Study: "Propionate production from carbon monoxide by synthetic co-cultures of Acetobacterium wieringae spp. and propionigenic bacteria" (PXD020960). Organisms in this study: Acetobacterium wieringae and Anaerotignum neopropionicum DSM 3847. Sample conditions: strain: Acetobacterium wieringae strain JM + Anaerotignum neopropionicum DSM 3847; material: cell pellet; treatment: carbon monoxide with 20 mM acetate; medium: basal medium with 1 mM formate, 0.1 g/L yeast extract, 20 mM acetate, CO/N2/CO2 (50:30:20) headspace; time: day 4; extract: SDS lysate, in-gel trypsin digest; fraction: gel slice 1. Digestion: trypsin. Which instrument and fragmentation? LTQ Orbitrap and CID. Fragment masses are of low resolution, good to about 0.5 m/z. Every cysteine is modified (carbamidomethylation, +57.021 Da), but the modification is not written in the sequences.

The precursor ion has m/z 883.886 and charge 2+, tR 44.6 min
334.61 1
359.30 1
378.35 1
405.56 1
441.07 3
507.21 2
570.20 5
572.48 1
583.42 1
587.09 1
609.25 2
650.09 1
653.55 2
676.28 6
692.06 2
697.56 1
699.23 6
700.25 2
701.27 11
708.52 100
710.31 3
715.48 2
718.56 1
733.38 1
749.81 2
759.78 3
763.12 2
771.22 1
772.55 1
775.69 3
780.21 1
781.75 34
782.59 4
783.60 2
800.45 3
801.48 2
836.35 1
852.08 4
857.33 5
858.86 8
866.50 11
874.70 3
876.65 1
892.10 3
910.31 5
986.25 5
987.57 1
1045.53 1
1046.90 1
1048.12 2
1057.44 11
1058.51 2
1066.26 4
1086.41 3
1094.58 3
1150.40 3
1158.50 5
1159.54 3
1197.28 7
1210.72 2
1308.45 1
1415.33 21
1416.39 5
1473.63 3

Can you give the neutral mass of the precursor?
1765.757 Da. Working: subtract the proton mass 1.00728 from the m/z, then multiply by 2.

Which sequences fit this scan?
GFFPCTAEGVMEM(+15.99)FK, 0.98

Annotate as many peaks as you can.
{"y3": 441.07, "y4": 570.20, "y5": 701.27, "y6": 800.45, "y7": 857.33, "y8": 986.25, "y9": 1057.44, "y10": 1158.50, "y12": 1415.33, "y12 2+": 708.52, "y13 2+": 781.75, "b6": 710.31, "b8": 910.31, "b10": 1066.26, "b11": 1197.28, "b13": 1473.63, "b6-H2O": 692.06, "b7-H2O": 763.12, "y9 13C": 1058.51, "y10 13C": 1159.54, "y12 13C": 1416.39}

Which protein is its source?
Bifunctional protein FolD (folD, A0A1F2PEK7, Acetobacterium wieringae), residues 137 to 151.

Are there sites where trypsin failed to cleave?
The peptide contains none.

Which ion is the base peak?
The ion y12 2+ accounts for m/z 708.52: the last 12 residues (PCTAEGVMEMFK), charge 2+.

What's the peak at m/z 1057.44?
The annotation at m/z 1057.44 is y9, which stands for the last 9 residues (AEGVMEMFK), charge 1+.